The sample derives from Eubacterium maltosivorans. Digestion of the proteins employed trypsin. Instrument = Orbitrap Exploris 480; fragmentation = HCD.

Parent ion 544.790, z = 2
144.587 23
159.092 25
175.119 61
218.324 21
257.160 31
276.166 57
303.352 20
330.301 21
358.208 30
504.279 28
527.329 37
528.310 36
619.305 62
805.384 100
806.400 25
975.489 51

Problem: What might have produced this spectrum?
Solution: IGIWDIDTR [99%]

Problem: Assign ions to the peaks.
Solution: 175.119 = y1, 276.166 = y2, 504.279 = y4, 619.305 = y5, 805.384 = y6, 975.489 = y8, 159.092 = immonium W

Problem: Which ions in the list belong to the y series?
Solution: y1, y2, y4, y5, y6 and y8.

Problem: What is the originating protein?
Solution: Carbamoyl phosphate synthase small chain (carA, A0A4P9C817), residues 113 to 121.

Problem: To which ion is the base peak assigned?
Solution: That's y6 at m/z 805.384, in other words the last 6 residues (WDIDTR), charge 1+.